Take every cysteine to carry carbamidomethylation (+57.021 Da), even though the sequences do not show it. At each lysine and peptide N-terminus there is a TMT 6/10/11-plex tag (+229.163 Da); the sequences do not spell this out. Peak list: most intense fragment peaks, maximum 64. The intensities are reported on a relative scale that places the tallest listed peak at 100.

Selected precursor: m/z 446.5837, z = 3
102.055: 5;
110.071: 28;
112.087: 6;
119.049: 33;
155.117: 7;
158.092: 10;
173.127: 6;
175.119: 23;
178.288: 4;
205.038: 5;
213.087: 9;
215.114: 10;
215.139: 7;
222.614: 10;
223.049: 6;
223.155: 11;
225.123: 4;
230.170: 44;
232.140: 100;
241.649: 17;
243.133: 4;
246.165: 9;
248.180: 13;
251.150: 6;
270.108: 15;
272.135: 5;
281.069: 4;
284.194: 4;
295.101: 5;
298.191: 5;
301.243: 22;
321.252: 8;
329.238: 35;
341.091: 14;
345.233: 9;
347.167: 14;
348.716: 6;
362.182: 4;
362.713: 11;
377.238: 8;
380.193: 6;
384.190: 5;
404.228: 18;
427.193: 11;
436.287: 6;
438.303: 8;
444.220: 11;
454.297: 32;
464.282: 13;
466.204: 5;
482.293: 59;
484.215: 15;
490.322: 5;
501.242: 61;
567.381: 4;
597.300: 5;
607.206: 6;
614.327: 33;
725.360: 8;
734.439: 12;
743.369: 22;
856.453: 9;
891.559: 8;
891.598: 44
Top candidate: VH[+15.9949]IEIGPDGR
Chance of being right: 75%
Next best: other (prob. 25%)
Neutral mass: 1336.729 Da
Marked peaks:
102.055: 5 "imm(E)";
110.071: 28 "imm(H)";
112.087: 6 "imm(R-NH3)";
119.049: 33 "unknown";
155.117: 7 "unknown";
158.092: 10 "y1-NH3";
173.127: 6 "unknown";
175.119: 23 "y1";
178.288: 4 "unknown";
205.038: 5 "unknown";
213.087: 9 "PD internal";
215.114: 10 "y2-NH3";
215.139: 7 "IE-CO internal";
222.614: 10 "y4²⁺";
223.049: 6 "unknown";
223.155: 11 "unknown";
225.123: 4 "IE-H2O internal";
230.170: 44 "whole tag";
232.140: 100 "y2";
241.649: 17 "b2²⁺";
243.133: 4 "IE internal";
246.165: 9 "unknown";
248.180: 13 "unknown";
251.150: 6 "unknown";
270.108: 15 "GPD internal";
272.135: 5 "unknown";
281.069: 4 "unknown";
284.194: 4 "unknown";
295.101: 5 "unknown";
298.191: 5 "b3²⁺";
301.243: 22 "a1";
321.252: 8 "unknown";
329.238: 35 "b1";
341.091: 14 "unknown";
345.233: 9 "unknown";
347.167: 14 "y3";
348.716: 6 "unknown";
362.182: 4 "unknown";
362.713: 11 "b4²⁺";
377.238: 8 "unknown";
380.193: 6 "unknown";
384.190: 5 "unknown";
404.228: 18 "unknown";
427.193: 11 "y4-NH3";
436.287: 6 "unknown";
438.303: 8 "unknown";
444.220: 11 "y4";
454.297: 32 "a2";
464.282: 13 "b2-H2O";
466.204: 5 "unknown";
482.293: 59 "b2";
484.215: 15 "y5-NH3";
490.322: 5 "unknown";
501.242: 61 "y5";
567.381: 4 "a3";
597.300: 5 "y6-NH3";
607.206: 6 "unknown";
614.327: 33 "y6";
725.360: 8 "y7-H2O";
734.439: 12 "unknown";
743.369: 22 "y7";
856.453: 9 "y8";
891.559: 8 "unknown";
891.598: 44 "unknown"

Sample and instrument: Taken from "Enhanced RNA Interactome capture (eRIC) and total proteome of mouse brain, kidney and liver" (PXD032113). Species sampled: Mus musculus. Sample conditions: strain: C57BL/6J; genotype: wild type. Protease: trypsin. Mass spectrometer: Orbitrap Fusion Lumos.